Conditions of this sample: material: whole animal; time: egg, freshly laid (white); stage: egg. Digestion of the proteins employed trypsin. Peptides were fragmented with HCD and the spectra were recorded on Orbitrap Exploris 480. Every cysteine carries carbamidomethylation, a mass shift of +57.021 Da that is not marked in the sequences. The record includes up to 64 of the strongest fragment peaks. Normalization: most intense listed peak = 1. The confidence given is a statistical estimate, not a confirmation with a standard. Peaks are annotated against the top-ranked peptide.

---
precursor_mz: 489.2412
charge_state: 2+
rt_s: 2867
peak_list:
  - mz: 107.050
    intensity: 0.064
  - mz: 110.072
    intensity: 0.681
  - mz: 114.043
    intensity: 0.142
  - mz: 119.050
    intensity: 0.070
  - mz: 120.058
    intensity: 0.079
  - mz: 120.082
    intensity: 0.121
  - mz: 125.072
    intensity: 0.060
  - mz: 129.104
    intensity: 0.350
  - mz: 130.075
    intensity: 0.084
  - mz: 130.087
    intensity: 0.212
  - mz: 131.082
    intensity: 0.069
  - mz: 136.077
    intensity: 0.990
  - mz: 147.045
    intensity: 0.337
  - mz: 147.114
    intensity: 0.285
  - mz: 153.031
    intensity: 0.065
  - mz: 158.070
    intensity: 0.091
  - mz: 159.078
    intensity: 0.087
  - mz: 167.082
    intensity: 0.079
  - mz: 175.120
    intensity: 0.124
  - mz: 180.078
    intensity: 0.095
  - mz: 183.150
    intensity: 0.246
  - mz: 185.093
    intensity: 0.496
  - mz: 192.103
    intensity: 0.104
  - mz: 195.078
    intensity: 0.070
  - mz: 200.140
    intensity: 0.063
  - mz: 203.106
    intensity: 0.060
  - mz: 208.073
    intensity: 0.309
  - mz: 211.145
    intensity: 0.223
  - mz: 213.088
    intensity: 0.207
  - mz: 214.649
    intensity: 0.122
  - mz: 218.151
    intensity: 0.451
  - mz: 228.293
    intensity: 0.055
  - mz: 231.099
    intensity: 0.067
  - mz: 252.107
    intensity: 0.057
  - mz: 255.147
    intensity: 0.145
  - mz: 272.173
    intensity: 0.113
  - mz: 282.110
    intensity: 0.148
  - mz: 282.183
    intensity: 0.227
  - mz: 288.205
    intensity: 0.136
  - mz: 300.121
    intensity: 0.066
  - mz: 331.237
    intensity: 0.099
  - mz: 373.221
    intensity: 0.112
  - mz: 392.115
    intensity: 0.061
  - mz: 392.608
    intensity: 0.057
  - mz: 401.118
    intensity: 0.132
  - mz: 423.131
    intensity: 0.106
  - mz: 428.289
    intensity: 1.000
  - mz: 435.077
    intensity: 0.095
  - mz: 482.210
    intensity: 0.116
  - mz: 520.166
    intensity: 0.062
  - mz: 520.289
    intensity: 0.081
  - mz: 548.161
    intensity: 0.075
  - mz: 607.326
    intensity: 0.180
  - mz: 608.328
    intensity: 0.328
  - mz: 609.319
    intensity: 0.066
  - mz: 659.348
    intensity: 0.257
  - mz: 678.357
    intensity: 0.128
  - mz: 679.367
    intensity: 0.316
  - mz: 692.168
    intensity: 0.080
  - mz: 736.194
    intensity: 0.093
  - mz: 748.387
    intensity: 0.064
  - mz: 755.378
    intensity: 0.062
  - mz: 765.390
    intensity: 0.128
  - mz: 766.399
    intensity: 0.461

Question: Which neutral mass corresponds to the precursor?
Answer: Neutral mass: 976.468 Da; formula: (m/z − 1.00728) × 2.

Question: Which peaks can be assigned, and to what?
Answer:
m/z 120.082: Imm-F
m/z 175.120: y(1)
m/z 185.093: a(2)
m/z 195.078: b(2)-H2O
m/z 213.088: b(2)
m/z 255.147: y(2)-NH3
m/z 272.173: y(2)
m/z 282.110: b(3)-H2O
m/z 300.121: b(3)
m/z 373.221: y(3)
m/z 520.289: y(4)
m/z 607.326: y(5)
m/z 678.357: y(6)
m/z 765.390: y(7)

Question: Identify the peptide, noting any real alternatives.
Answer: DPSASFTPR (0.99)

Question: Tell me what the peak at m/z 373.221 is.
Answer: The peak at m/z 373.221 comes from y(3), that is, the last 3 residues (TPR), charge 1+.